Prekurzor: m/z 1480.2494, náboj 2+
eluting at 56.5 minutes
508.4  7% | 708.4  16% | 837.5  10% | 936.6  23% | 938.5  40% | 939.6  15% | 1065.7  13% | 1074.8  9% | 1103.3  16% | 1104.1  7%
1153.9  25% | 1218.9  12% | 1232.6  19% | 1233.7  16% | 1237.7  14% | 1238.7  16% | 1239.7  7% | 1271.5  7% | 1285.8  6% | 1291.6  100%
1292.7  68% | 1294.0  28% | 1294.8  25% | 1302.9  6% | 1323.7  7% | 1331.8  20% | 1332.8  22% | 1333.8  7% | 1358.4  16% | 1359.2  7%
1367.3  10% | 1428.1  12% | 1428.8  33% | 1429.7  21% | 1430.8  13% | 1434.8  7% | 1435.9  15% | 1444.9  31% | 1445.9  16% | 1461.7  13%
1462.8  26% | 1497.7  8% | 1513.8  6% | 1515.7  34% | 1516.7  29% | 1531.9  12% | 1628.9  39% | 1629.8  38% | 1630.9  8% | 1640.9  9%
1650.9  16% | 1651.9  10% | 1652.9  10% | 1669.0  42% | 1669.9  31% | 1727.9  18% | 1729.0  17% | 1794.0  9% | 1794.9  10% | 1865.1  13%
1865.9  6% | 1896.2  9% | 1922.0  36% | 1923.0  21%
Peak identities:
m/z 508.4: y4
m/z 708.4: y6
m/z 837.5: y7
m/z 936.6: y8
m/z 1065.7: y9
m/z 1074.8: y19++
m/z 1103.3: y20++
m/z 1153.9: y21++
m/z 1232.6: b12
m/z 1233.7: b12 M+1
m/z 1238.7: y23++
m/z 1291.6: y11
m/z 1292.7: y11 M+1
m/z 1331.8: b13
m/z 1358.4: y25-H2O++
m/z 1367.3: y25++
m/z 1428.8: y12
m/z 1429.7: y12 M+1
m/z 1444.9: b14
m/z 1445.9: b14 M+1
m/z 1497.7: y13-H2O
m/z 1513.8: b15-H2O
m/z 1515.7: y13
m/z 1516.7: y13 M+1
m/z 1531.9: b15
m/z 1628.9: y14
m/z 1629.8: y14 M+1
m/z 1650.9: b16-H2O
m/z 1669.0: b16
m/z 1669.9: b16 M+1
m/z 1727.9: y15
m/z 1729.0: y15 M+1
m/z 1865.1: y16
m/z 1865.9: y16 M+1
m/z 1922.0: y17
m/z 1923.0: y17 M+1
Possible identities:
#1 LLEQGITGPEGHVLSHPEEVEAEAVYR (0.99)
Monoisotopic mass: 2958.4723 Da
Matched intensity: 70%
Bonds covered: 17 of 26
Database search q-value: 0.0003

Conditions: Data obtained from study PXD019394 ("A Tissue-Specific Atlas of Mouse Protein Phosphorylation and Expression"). The sample material stems from Mus musculus. Sample details: run type: fraction series; material: brain; extract: whole proteome, in-gel tryptic digest; fraction: 7. Protease used: trypsin. Fragment spectra were generated by CID and measured on LTQ Orbitrap. Fragment m/z values are accurate only to about 0.5.